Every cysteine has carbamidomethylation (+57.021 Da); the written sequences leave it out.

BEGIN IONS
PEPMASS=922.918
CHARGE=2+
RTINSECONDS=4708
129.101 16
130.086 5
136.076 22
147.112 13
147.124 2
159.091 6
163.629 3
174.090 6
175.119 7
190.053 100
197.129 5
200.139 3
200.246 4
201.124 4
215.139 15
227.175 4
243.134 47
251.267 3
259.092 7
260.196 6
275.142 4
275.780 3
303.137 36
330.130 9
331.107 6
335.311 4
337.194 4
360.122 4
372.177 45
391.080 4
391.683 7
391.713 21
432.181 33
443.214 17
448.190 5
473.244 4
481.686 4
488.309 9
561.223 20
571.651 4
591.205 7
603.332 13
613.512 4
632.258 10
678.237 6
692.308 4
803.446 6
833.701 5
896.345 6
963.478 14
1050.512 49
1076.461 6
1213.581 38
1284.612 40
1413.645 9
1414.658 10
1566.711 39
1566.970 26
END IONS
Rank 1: [+42.0106]-M[+15.9949]LEEAYSCTVDDILK
Confidence in the match: 99%
Share of listed intensity explained: 74%
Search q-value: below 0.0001
Protein match: Calcium-transporting ATPase (SMA1, Q27779)
Order not fixed by the main ion series: T9-V10, D12-I13
Matched peaks: {"129.101": "y1-H2O", "130.086": "y1-NH3", "136.076": "Y immonium", "147.112": "y1", "190.053": "b1", "201.124": "int TV", "215.139": "int LE-CO", "227.175": "int IL", "243.134": "int LE", "259.092": "int EE", "260.196": "y2", "275.142": "a2", "303.137": "b2", "330.130": "int EEA", "372.177": "int LEE", "432.181": "b3", "443.214": "int LEEA", "473.244": "y8-H2O^2+", "488.309": "y4", "561.223": "b4", "603.332": "y5", "632.258": "b5", "803.446": "y7", "963.478": "y8", "1050.512": "y9", "1213.581": "y10", "1284.612": "y11", "1413.645": "y12", "1414.658": "y12 M+1"}

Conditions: Sample from Schistosoma mansoni. Experimental condition: material: esophageal fragment; time: adult, 45 days after mouse infection. Proteolysis was carried out with trypsin.